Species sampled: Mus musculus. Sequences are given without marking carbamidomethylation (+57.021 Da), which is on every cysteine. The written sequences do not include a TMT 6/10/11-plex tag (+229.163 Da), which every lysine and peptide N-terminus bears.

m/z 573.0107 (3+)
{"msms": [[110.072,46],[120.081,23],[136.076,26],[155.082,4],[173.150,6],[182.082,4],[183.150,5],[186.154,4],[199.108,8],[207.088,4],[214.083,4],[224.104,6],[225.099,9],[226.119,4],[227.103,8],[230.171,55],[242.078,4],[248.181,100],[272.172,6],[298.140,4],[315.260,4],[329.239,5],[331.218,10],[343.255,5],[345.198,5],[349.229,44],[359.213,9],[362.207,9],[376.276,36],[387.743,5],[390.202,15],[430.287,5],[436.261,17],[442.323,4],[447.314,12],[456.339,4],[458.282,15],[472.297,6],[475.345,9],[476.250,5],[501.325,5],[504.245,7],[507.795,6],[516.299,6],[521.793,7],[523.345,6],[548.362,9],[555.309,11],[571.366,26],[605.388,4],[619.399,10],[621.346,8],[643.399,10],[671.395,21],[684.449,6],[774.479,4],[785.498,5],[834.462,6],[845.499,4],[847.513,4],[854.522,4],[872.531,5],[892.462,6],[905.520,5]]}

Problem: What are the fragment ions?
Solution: 230.171 whole tag | 315.260 a_1+ | 343.255 b_1+ | 376.276 y_1+ | 430.287 y_2-NH3+ | 447.314 y_2+ | 456.339 b_2+ | 548.362 y_3+ | 571.366 b_3+ | 619.399 y_4+ | 684.449 b_4+ | 785.498 b_5+ | 845.499 y_6+ | 854.522 b_6-H2O+ | 872.531 b_6+

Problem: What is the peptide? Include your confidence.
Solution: LLN[Deamidated]LTSPEATAK, 99%

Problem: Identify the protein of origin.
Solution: Ectonucleoside triphosphate diphosphohydrolase 2 (Entpd2, O55026), residues 127 to 138.

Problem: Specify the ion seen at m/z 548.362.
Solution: It is y_3+ at m/z 548.362: the last 3 residues (TAK), charge 1+.

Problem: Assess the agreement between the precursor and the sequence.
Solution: m/z calculated: 573.0098. Resulting error: +1.6 ppm.